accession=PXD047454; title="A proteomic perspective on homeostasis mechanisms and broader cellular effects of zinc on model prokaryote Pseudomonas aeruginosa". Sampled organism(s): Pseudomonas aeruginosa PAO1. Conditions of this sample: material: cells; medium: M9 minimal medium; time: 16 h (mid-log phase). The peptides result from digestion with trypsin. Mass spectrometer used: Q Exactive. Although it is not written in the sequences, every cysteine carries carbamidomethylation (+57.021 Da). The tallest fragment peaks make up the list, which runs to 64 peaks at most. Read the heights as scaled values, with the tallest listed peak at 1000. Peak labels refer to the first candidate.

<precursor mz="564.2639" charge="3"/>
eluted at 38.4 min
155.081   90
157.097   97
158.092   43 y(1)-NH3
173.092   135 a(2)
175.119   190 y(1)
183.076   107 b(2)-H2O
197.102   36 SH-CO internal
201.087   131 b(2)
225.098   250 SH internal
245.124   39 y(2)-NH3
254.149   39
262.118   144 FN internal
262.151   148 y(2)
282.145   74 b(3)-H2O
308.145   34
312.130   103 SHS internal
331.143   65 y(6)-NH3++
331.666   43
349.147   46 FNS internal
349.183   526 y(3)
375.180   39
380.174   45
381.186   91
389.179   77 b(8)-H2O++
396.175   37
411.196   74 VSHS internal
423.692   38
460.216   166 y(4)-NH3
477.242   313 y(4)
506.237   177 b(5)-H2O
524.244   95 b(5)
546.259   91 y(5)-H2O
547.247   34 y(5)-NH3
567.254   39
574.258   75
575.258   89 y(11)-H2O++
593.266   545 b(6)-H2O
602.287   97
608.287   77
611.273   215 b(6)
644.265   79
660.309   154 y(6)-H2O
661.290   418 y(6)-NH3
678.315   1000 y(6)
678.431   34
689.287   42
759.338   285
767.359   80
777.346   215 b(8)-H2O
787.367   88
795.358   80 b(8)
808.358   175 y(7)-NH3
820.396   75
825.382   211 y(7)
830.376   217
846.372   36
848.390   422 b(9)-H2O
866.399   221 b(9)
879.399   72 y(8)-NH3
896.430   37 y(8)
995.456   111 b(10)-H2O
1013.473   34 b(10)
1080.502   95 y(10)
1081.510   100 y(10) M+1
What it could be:
  EAVSHSPSAFNSQSSR [0.99]
Modified residues: none
Molecular formula: C69H107N23O27
Error: -0.5 ppm
Share of listed intensity explained: 80%
From protein: Nitroreductase domain-containing protein (PA2575, Q9I0R1)
Position in protein: 35-50
Organism: Pseudomonas aeruginosa
Neutral mass: 1689.770 Da